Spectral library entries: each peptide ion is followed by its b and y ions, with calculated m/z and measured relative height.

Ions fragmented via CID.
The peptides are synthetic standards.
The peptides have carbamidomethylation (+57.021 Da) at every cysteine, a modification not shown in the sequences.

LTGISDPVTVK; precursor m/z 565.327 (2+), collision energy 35
215.139 0.160 b2
246.181 0.030 y2
272.160 0.070 b3
347.229 0.100 y3
373.208 0.020 y7²⁺
385.245 0.170 b4
446.297 0.010 y4
458.261 0.040 y9²⁺
472.277 0.070 b5
508.785 0.190 y10²⁺
543.350 0.350 y5
587.304 0.130 b6
658.377 0.260 y6
745.409 1.000 y7
783.425 0.070 b8
858.493 0.060 y8
884.472 0.040 b9
915.515 0.790 y9
983.541 0.070 b10
1016.562 0.040 y10

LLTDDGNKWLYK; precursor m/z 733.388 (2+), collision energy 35
227.175 0.050 b2
310.176 0.140 y2
328.223 0.050 b3
423.260 0.100 y3
426.242 0.020 y6²⁺
429.222 0.010 b8²⁺
443.250 0.050 b4
454.753 0.010 y7²⁺
512.267 0.100 y8²⁺
522.261 0.020 b9²⁺
558.277 0.100 b5
569.780 0.050 y9²⁺
578.803 0.020 b10²⁺
609.340 0.300 y4
615.298 0.030 b6
620.304 1.000 y10²⁺
660.335 0.060 b11²⁺
676.846 0.460 y11²⁺
851.477 0.110 y6
857.436 0.150 b8
908.499 0.290 y7
1023.526 0.190 y8
1043.516 0.120 b9
1138.553 0.220 y9
1156.600 0.150 b10
1239.600 0.420 y10
1319.663 0.150 b11
1352.684 0.010 y11

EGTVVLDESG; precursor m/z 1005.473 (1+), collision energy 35
387.187 0.037 b4
486.256 0.146 b5
520.225 0.171 y5
599.340 0.244 b6
619.293 0.293 y6
714.367 0.378 b7
718.362 0.073 y7
819.409 0.037 y8
843.409 0.744 b8
876.431 0.024 y9
930.441 1.000 b9

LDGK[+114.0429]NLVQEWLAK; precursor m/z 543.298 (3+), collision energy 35
218.150 0.040 y2
229.118 0.060 b2
331.234 0.030 y3
378.206 0.150 b6²⁺
387.711 0.150 y6²⁺
427.740 0.400 b7²⁺
437.245 0.100 y7²⁺
491.769 0.070 b8²⁺
493.787 0.030 y8²⁺
517.313 0.080 y4
528.278 0.050 b4
556.291 0.010 b9²⁺
642.321 0.050 b5
646.356 0.180 y5
649.330 0.020 b10²⁺
671.878 0.020 y10²⁺
700.388 0.450 y11²⁺
705.872 0.070 b11²⁺
741.391 0.100 b12²⁺
755.405 0.180 b6
757.902 0.190 y12²⁺
774.414 1.000 y6
854.473 0.080 b7
873.483 0.090 y7

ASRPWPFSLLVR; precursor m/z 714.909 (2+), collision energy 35
274.187 0.012 y2
315.178 0.217 b3
348.185 0.012 b6²⁺
387.271 0.036 y3
412.230 0.024 b4
416.258 0.024 y7²⁺
421.719 0.012 b7²⁺
465.235 0.024 b8²⁺
500.355 0.036 y4
509.298 0.012 y8²⁺
521.777 0.060 b9²⁺
557.824 0.072 y9²⁺
578.319 0.265 b10²⁺
587.388 0.072 y5
598.310 0.120 b5
627.853 0.157 b11²⁺
635.875 0.120 y10²⁺
679.391 0.133 y11²⁺
695.362 0.048 b6
734.456 0.048 y6
831.509 0.494 y7
842.431 0.060 b7
929.463 0.096 b8
1017.588 0.048 y8
1042.547 0.120 b9
1114.641 1.000 y9
1155.631 0.157 b10
1254.699 0.253 b11

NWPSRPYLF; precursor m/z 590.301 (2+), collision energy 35
301.130 0.250 b2
398.182 0.020 b3
440.240 0.050 y7²⁺
485.214 0.020 b4
507.761 0.300 b8²⁺
533.279 0.050 y8²⁺
539.286 0.070 y4
641.315 0.050 b5
695.388 0.010 y5
782.420 0.010 y6
879.472 1.000 y7
901.432 0.020 b7
1014.516 0.030 b8